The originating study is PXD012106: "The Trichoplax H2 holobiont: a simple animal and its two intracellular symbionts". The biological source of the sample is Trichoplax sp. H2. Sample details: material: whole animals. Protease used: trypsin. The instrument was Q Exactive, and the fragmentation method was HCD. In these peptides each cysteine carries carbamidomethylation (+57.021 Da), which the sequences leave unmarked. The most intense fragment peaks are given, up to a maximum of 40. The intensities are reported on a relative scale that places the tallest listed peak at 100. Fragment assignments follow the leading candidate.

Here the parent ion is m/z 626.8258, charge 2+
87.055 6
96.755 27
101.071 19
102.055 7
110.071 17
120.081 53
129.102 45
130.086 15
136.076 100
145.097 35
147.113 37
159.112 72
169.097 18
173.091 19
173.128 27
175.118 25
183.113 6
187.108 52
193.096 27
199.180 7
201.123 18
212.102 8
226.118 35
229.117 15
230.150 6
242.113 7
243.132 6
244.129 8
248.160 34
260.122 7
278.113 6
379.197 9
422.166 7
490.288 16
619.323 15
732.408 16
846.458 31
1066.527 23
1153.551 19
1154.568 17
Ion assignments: {"147.113": "y1", "248.160": "y2", "490.288": "y4", "619.323": "y5", "732.408": "y6", "846.458": "y7", "1066.527": "y9", "1153.551": "y10", "187.108": "b2", "244.129": "b3", "129.102": "y1-H2O", "130.086": "y1-NH3", "230.150": "y2-H2O", "169.097": "b2-H2O", "226.118": "b3-H2O", "159.112": "a2", "243.132": "int LE", "278.113": "int YN", "422.166": "int SGYN", "87.055": "imm(N)", "102.055": "imm(E)", "136.076": "imm(Y)"}
Peptide: VSGYNLEEITK
Probability: 0.99
Also possible: none in contention
Mods: none
Elemental formula: C55H89N13O20
Theoretical neutral mass: 1251.6347 Da
Bonds covered: 9 of 10
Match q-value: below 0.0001
From protein: Actin-interacting protein 1 (TRIADDRAFT_57715, B3S078)